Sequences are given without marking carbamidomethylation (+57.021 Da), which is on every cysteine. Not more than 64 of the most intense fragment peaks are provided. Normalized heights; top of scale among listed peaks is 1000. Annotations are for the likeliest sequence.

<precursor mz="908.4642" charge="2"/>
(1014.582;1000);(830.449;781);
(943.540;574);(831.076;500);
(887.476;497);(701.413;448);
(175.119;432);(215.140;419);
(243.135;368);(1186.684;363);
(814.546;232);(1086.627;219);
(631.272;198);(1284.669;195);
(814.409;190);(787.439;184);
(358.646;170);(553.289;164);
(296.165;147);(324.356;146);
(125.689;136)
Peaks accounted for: {"1014.58": "y8+", "830.45": "y6+", "943.54": "y7+", "701.41": "y5+", "175.12": "y1+", "215.14": "a2+", "243.14": "b2+", "1186.68": "y10+", "1284.67": "y11-NH3+", "296.17": "b3-H2O+"}
ID: ELAGGSDTAAIENQIK[Carbamyl]R
Certainty: 0.40
Measured neutral mass: 1814.914 Da

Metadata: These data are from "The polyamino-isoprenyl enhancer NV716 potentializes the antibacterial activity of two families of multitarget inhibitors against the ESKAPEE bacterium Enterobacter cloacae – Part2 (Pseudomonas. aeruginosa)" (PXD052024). The sample was taken from Pseudomonas aeruginosa BWHPSA046. Target proteins of the cyclophostin/cyclipostin analog inhibitor probe CyC32yne were captured from a total lysate of Pseudomonas aeruginosa PAO1 by click-chemistry activity-based protein profiling. Probe-treated lysate was compared with a DMSO control lysate by label-free proteomics. Recorded for this sample: strain: PAO1; material: total cell lysate; extract: streptavidin enrichment of desthiobiotin-clicked proteins. Proteins were cut into peptides with trypsin. Run on Q Exactive Plus. The software merged each recognised isotope cluster into one peak at charge 1.